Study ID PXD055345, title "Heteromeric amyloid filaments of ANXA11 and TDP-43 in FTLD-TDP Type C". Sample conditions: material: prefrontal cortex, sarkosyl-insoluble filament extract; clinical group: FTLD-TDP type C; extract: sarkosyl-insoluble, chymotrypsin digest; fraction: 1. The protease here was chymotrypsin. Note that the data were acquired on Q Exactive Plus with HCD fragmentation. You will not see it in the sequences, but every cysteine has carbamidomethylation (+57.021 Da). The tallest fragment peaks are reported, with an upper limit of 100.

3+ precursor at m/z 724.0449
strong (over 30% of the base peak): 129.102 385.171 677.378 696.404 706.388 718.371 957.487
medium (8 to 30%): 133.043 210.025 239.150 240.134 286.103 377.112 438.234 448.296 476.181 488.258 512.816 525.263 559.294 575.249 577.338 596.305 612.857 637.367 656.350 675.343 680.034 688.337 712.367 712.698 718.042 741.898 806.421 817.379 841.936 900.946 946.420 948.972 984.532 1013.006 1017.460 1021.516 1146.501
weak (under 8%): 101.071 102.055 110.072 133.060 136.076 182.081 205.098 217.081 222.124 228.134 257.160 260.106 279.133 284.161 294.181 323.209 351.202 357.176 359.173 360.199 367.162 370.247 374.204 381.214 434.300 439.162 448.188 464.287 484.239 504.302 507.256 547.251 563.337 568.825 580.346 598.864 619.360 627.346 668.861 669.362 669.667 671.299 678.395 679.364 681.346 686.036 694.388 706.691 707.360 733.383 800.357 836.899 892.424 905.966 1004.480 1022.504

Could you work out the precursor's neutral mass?
2169.113 Da, found by subtracting 1.00728 from the m/z and multiplying the difference by 3.

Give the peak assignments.
133.060 -> y_1 +N; 360.199 -> y_3 +RA; 488.258 -> y_4 +Q; 559.294 -> y_5 +A; 688.337 -> y_6 +E; 817.379 -> y_7 +E; 946.420 -> y_8 +E; 1017.460 -> y_9 +A; 1146.501 -> y_10 +E; 836.899 -> y_14++; 900.946 -> y_15++ +K; 957.487 -> y_16++ +L; 1021.516 -> y_17++ +Q; 681.346 -> y_17+++; 257.160 -> b_2 +KQ; 370.247 -> b_3 +L; 448.296 -> b_7++; 512.816 -> b_8++ +E; 577.338 -> b_9++ +E; 612.857 -> b_10++ +A; 677.378 -> b_11++ +E; 741.898 -> b_12++ +E; 806.421 -> b_13++ +E; 841.936 -> b_14++ +A; 905.966 -> b_15++ +Q; 800.357 -> y_7-NH3; 892.424 -> y_15-NH3++; 948.972 -> y_16-NH3++; 1013.006 -> y_17-NH3++; 239.150 -> b_2-H2O; 240.134 -> b_2-NH3; 504.302 -> b_8-NH3++; 568.825 -> b_9-NH3++; 668.861 -> b_11-NH3++; 733.383 -> b_12-NH3++; 718.042 -> p-H2O+++; 718.371 -> p-NH3+++; 101.071 -> Q immonium; 102.055 -> E immonium; 669.362 -> b_11-NH3++ 13C

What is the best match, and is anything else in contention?
#1 KQLKRQLEEAEEEAQRAN (prob. 0.99)